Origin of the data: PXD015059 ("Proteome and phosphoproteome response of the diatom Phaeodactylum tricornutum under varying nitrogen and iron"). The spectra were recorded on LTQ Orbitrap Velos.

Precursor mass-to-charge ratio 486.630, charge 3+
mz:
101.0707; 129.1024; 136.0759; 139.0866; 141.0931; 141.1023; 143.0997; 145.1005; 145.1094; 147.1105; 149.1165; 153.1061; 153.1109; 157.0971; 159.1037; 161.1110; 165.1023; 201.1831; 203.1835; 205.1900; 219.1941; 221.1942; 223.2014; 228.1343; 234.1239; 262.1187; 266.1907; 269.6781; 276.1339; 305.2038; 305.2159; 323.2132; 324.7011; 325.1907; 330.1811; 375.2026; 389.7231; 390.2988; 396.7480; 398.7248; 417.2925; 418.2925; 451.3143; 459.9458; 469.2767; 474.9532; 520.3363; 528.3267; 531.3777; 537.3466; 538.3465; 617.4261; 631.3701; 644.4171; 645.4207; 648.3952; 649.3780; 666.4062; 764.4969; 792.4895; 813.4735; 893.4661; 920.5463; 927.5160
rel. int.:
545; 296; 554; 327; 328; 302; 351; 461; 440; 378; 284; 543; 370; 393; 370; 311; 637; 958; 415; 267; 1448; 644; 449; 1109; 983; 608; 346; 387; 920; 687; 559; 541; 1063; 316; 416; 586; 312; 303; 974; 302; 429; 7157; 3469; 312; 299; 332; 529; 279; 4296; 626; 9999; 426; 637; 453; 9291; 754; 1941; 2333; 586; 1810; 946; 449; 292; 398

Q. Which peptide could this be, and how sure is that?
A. [iTRAQ8plex]-IINFQSK[iTRAQ8plex] 90%

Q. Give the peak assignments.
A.
m/z 451.3143: y1
m/z 538.3465: y2
m/z 269.6781: y2++
m/z 666.4062: y3
m/z 813.4735: y4
m/z 927.5160: y5
m/z 418.2925: b1
m/z 531.3777: b2
m/z 645.4207: b3
m/z 792.4895: b4
m/z 920.5463: b5
m/z 520.3363: y2-H2O
m/z 648.3952: y3-H2O
m/z 649.3780: y3-NH3
m/z 324.7011: y3-H2O++
m/z 325.1907: y3-NH3++
m/z 398.7248: y4-NH3++
m/z 390.2988: a1
m/z 617.4261: a3
m/z 764.4969: a4
m/z 228.1343: internal IN
m/z 234.1239: internal NF-CO
m/z 262.1187: internal NF
m/z 276.1339: internal FQ
m/z 375.2026: internal INF
m/z 101.0707: imm. Q
m/z 305.2159: cleaved tag

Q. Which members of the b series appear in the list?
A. b1, b2, b3, b4 and b5.

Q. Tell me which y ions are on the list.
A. y1, y2, y3, y4 and y5.

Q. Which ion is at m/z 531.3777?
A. The ion observed at m/z 531.3777 is b2. It represents the first 2 residues (II), charge 1+.